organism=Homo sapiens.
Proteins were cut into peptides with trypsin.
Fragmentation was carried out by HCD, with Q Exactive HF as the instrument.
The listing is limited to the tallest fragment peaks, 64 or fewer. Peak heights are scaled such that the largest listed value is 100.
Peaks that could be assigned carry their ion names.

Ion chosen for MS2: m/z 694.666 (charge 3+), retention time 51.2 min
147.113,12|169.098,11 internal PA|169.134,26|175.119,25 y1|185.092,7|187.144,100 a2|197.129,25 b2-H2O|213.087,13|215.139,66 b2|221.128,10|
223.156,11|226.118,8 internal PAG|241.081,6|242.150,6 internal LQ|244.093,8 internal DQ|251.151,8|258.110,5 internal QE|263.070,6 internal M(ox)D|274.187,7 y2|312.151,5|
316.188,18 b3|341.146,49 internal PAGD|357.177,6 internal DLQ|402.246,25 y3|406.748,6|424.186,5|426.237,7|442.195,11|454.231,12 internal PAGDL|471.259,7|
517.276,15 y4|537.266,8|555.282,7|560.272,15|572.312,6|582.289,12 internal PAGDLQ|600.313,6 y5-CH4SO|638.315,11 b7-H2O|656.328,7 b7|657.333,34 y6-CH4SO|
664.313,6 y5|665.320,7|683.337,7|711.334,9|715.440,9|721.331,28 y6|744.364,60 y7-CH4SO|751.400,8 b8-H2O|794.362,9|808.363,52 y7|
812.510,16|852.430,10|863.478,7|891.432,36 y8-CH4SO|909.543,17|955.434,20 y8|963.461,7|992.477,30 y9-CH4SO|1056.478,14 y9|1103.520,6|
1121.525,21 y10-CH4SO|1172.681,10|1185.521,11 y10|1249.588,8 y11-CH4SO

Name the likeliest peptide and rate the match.
  TLTPAGDLQETFSGM(ox)DQVR	99%

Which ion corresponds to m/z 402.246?
m/z 402.246 is labelled y3, which refers to the last 3 residues (QVR), charge 1+.

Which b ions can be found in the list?
b2, b3 and b7.

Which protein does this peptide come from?
Presequence protease, mitochondrial (PITRM1, Q5JRX3), residues 729 to 747.